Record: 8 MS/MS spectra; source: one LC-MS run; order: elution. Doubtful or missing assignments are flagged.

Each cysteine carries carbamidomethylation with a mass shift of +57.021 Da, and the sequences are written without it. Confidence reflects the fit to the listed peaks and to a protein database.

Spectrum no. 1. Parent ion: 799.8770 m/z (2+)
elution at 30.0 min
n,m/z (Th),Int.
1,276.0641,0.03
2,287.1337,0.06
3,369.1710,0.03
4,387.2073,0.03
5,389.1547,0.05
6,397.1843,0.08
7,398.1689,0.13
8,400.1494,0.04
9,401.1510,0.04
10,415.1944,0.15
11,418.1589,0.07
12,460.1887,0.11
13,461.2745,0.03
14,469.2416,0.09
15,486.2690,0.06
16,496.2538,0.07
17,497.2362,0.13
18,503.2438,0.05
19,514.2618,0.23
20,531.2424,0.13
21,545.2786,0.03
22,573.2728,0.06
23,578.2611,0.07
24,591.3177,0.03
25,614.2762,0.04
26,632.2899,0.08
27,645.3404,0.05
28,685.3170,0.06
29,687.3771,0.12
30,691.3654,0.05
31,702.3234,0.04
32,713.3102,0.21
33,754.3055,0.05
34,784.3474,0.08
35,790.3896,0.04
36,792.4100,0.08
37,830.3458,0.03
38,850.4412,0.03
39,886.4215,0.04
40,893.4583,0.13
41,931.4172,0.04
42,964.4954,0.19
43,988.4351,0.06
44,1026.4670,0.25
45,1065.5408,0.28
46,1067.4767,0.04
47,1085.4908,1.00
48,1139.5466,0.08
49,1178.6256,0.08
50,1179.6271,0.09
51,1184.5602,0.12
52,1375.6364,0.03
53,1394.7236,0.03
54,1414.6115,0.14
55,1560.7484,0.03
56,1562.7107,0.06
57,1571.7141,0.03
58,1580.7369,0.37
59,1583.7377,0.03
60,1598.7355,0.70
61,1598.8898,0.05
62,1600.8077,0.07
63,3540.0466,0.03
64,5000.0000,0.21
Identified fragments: 578.2611 (y5) | 830.3458 (y7) | 1026.4670 (y9) | 1139.5466 (y10) | 1414.6115 (y12) | 460.1887 (b4) | 573.2728 (b5) | 545.2786 (a5) | 1598.7355 (precursor)
Peptide candidates: {"AICDLPVDHPSCSK": "fairly confident"}
Elemental formula: C66H107N19O23S2
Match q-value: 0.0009
Probably mixed in: DSSQLTATTTETVNK (2+, m/z 798.39): 418.1589 (b4) | 461.2745 (y4) | 531.2424 (b5) | 632.2899 (b6) | 691.3654 (y6) | 792.4100 (y7) | 893.4583 (y8) | 964.4954 (y9) | 1065.5408 (y10) | 1178.6256 (y11)

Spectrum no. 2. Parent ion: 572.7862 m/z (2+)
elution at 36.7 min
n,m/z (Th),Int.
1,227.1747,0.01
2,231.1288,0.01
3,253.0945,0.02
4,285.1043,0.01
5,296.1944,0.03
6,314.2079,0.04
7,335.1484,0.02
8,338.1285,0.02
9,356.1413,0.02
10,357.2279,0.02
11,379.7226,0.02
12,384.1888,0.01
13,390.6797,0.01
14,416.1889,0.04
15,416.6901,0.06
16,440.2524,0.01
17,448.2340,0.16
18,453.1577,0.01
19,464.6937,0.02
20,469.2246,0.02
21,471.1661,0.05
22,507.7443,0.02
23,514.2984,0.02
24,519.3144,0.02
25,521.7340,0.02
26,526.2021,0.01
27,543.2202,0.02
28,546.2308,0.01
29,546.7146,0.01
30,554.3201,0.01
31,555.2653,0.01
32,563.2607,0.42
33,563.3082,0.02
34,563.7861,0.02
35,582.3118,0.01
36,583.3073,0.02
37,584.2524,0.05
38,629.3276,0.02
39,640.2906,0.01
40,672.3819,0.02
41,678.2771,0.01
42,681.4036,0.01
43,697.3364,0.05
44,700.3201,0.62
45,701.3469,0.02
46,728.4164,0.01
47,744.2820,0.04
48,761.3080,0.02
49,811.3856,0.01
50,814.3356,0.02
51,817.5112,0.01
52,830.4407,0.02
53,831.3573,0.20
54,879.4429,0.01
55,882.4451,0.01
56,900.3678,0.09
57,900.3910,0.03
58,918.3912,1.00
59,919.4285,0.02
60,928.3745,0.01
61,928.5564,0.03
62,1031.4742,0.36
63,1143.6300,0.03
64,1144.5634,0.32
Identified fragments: 335.1484 (y2) | 448.2340 (y3) | 563.2607 (y4) | 700.3201 (y5) | 831.3573 (y6) | 416.1889 (y6 2+) | 918.3912 (y7) | 1031.4742 (y8) | 227.1747 (b2) | 314.2079 (b3) | 582.3118 (b5) | 697.3364 (b6) | 546.2308 (y4-NH3) | 814.3356 (y6-NH3) | 900.3910 (y7-H2O) | 296.1944 (b3-H2O) | 563.7861 (precursor-H2O 2+) | 1144.5634 (precursor) | 253.0945 (internal HD) | 338.1285 (internal SMH-H2O) | 356.1413 (internal SMH) | 469.2246 (internal LSMH) | 471.1661 (internal SMHD)
Peptide candidates: {"LLSMHDLCR": "confident"}
Elemental formula: C47H81N15O14S2
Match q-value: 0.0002

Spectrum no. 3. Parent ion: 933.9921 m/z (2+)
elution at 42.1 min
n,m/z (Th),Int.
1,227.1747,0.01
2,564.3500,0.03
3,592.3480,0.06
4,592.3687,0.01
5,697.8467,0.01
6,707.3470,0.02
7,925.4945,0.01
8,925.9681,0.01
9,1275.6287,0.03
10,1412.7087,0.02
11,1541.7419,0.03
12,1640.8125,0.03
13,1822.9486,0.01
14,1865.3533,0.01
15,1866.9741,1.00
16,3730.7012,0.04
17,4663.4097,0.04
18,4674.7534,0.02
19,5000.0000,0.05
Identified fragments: 1275.6287 (y11) | 1412.7087 (y12) | 1541.7419 (y13) | 1640.8125 (y14) | 227.1747 (b2) | 592.3480 (b5) | 697.8467 (y12-H2O 2+) | 564.3500 (a5) | 1866.9741 (precursor)
Peptide candidates: {"ILVEHPNYATNIETPR": "fairly confident"}
Elemental formula: C83H131N23O26
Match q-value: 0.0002

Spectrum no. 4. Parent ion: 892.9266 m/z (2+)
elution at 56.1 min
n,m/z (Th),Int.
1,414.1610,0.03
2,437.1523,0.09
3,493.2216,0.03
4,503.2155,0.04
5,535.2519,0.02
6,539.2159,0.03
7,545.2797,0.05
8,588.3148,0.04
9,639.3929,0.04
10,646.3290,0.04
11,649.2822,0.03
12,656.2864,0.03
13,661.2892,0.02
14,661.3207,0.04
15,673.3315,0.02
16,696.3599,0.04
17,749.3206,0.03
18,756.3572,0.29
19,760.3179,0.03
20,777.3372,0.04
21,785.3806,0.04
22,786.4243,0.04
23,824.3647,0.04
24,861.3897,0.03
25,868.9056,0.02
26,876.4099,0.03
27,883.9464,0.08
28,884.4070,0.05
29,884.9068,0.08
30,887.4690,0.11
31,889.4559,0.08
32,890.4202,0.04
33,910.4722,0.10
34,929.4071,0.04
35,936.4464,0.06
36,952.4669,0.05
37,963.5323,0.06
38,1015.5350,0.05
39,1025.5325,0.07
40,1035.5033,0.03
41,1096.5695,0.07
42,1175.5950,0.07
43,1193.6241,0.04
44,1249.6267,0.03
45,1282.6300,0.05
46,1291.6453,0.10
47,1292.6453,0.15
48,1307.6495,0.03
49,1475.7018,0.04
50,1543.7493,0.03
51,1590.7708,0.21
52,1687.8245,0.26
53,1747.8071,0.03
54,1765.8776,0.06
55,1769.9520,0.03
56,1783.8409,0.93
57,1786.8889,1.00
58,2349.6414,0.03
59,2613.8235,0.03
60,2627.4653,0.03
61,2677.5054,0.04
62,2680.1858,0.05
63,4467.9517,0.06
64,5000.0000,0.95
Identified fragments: 545.2797 (y4) | 673.3315 (y5) | 786.4243 (y6) | 887.4690 (y7) | 1015.5350 (y8) | 1249.6267 (y10) | 437.1523 (b3) | 884.4070 (precursor-NH3 2+) | 884.9068 (precursor-NH3 2+ M+1)
Peptide candidates: {"EFCVFSQTLQQQNR": "fairly confident"}
Elemental formula: C76H117N23O25S
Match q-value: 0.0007

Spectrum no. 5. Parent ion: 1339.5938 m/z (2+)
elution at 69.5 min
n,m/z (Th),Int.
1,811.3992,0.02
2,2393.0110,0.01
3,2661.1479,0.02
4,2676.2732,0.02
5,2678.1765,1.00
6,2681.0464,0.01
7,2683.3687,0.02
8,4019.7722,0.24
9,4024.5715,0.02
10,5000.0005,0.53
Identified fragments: 2393.0110 (y19) | 811.3992 (b7) | 2678.1765 (precursor)
Peptide candidates: {"AITSQFYPFNNDYLCAACHETR": "tentative"}

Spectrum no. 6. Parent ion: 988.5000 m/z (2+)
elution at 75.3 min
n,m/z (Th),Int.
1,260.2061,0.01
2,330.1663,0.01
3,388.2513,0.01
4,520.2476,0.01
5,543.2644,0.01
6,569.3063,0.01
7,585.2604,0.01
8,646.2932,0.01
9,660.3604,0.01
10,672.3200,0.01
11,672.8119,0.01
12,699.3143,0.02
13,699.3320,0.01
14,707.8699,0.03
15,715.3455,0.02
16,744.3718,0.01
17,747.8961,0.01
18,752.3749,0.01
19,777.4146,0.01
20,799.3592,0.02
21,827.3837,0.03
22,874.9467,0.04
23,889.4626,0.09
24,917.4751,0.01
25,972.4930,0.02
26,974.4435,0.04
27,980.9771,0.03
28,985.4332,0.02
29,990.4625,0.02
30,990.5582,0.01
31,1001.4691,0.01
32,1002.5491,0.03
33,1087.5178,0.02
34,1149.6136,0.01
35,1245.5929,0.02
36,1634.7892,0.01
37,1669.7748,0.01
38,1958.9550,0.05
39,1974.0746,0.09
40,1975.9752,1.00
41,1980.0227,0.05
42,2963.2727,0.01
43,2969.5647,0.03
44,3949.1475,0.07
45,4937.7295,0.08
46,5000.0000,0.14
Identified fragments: 388.2513 (y3) | 889.4626 (y7) | 1002.5491 (y8) | 1149.6136 (y9) | 707.8699 (y11 2+) | 330.1663 (b3) | 699.3143 (b6) | 827.3837 (b7) | 974.4435 (b8) | 1087.5178 (b9) | 672.8119 (b11 2+) | 1975.9752 (precursor)
Peptide candidates: {"LDTMTHQFLPCLMQLK": "fairly confident"}
Elemental formula: C87H142N22O24S3
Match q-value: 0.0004

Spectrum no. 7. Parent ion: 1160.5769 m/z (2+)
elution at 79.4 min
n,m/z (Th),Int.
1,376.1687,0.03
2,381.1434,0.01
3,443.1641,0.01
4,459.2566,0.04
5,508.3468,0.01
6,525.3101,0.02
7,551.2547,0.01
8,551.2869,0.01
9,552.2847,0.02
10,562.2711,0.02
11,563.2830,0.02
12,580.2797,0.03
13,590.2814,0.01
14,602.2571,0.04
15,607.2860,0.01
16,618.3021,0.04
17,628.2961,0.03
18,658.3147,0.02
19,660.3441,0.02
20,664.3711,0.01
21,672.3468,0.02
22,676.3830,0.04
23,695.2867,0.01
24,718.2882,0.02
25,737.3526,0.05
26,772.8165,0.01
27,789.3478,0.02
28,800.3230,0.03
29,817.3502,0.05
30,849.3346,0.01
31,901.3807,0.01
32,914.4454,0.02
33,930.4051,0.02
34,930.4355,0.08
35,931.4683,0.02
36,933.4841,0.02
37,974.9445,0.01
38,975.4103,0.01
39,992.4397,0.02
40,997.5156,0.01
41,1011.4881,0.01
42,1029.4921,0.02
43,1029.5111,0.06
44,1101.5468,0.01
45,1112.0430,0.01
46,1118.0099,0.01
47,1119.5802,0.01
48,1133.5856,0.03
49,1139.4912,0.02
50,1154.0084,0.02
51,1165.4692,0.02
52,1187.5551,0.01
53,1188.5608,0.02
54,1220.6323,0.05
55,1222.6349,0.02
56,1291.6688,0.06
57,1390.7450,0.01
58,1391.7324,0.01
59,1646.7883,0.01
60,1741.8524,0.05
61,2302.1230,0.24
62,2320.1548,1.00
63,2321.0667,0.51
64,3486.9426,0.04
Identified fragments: 676.3830 (y5) | 933.4841 (y7) | 1133.5856 (y9) | 1220.6323 (y10) | 1291.6688 (y11) | 1390.7450 (y12) | 602.2571 (b5) | 817.3502 (b7) | 930.4355 (b8) | 1029.5111 (b9) | 1187.5551 (b11) | 931.4683 (y16-NH3 2+) | 800.3230 (b7-NH3) | 1011.4881 (b9-H2O) | 2320.1548 (precursor) | 1188.5608 (b11 M+1)
Peptide candidates: {"VLDNCNTIVASSLEQTTWLR": "fairly confident"}
Elemental formula: C99H162N28O34S
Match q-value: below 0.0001

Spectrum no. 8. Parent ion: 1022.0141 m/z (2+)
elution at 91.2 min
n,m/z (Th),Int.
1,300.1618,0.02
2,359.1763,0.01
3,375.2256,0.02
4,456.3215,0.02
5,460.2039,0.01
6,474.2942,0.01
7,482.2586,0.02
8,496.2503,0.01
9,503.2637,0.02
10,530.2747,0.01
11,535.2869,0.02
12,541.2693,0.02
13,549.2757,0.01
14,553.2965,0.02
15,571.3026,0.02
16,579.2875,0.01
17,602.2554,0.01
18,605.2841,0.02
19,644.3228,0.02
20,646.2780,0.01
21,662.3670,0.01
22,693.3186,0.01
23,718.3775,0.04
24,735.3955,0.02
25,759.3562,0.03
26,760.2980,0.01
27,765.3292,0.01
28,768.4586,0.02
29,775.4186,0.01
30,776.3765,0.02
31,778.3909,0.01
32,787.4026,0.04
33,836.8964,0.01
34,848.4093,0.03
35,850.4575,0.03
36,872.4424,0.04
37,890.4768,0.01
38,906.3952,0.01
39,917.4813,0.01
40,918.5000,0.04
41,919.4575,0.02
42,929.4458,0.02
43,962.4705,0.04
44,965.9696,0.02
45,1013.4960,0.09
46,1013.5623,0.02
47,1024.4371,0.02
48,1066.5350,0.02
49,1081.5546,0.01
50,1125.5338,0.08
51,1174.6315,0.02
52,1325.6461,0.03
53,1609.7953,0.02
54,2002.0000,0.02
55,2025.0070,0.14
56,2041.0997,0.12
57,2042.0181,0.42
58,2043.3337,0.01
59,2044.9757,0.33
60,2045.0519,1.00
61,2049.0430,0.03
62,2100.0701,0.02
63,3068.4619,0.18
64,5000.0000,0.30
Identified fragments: 962.4705 (y8) | 1125.5338 (y9) | 1325.6461 (y11) | 872.4424 (y15 2+) | 571.3026 (b6) | 718.3775 (b7) | 918.5000 (b9) | 1081.5546 (b10) | 759.3562 (y7-NH3) | 482.2586 (b5-H2O) | 553.2965 (b6-H2O) | 787.4026 (b8-H2O) | 1013.4960 (precursor-NH3 2+)
Peptide candidates: {"LGELSAFSIYWNTDAISR": "fairly confident"}
Elemental formula: C93H139N23O29
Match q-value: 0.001

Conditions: Biological source: Adineta vaga. Conditions of this sample: material: whole animal soluble protein extract. Digestion of the proteins employed trypsin. The instrument used was timsTOF Pro.